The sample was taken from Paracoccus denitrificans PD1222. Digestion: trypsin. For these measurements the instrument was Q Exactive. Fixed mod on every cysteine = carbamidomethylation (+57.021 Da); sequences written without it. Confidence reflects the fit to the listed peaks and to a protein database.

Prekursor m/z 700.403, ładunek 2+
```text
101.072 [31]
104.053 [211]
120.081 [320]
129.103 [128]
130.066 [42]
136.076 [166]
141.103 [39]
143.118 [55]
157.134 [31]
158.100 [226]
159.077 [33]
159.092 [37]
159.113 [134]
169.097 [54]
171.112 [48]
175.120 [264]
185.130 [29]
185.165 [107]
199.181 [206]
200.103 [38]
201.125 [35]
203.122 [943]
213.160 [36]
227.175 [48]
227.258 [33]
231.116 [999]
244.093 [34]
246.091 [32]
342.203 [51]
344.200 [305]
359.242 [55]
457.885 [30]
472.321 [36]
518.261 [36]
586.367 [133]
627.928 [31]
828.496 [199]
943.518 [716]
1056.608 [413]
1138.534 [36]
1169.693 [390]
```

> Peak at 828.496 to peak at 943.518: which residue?
Observed 115.022, residue mass 115.027, matched to aspartate (D).

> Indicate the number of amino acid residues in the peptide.
Residue count: 12.

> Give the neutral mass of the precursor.
The m/z less the proton mass (1.00728), all multiplied by 2, is 1398.791 Da.

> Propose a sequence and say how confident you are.
MVLLDEINIALR
Confidence in the match: very high, 99%

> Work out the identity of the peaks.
{"immonium M": 104.053, "int IA-28": 157.134, "y1": 175.120, "int IA": 185.130, "int VL-28": 185.165, "int LL-28": 199.181, "a2": 203.122, "int VL": 213.160, "int LL": 227.175, "b2": 231.116, "int LLD": 342.203, "b3": 344.200, "y3": 359.242, "y4": 472.321, "y5": 586.367, "y7": 828.496, "y8": 943.518, "y9": 1056.608, "y10": 1169.693}

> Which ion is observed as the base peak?
What appears at m/z 231.116 is b2, namely the first 2 residues (MV), charge 1+.

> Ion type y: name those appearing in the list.
y1, y3, y4, y5, y7, y8, y9 and y10.